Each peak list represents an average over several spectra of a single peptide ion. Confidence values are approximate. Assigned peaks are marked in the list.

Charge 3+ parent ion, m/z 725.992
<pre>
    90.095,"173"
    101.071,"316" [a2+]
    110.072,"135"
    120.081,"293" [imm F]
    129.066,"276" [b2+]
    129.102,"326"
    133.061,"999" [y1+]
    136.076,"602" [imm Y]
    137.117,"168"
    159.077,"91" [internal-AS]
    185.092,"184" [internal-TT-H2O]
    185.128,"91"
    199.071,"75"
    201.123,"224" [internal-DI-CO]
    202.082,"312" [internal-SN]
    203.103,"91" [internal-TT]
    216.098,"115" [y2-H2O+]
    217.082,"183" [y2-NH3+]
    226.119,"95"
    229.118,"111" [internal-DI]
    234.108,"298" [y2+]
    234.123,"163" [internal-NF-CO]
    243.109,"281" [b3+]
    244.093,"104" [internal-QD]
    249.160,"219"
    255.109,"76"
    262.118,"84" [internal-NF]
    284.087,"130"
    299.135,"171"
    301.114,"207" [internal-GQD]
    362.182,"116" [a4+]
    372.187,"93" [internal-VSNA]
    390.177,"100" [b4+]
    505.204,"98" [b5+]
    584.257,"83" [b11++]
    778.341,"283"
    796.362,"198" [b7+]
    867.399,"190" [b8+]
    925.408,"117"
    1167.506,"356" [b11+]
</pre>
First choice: GANFDKYAGQDIVSNASCTTN - strong
Modified residues: none
Molecular formula: C90H138N26O35S
Calculated mass: 2174.9539 Da
Explained intensity: 75%
Bond coverage: 9 of 20
From protein: Glyceraldehyde-3-phosphate dehydrogenase A (gapA, P0A9B2)
Residues: 133-153
Taxon: Escherichia coli
Stretches of unproven order: G1-A2, K6-Y7, G9-D11, I12-T19

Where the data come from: The biological material was derived from Escherichia coli. Acquired with HCD fragmentation.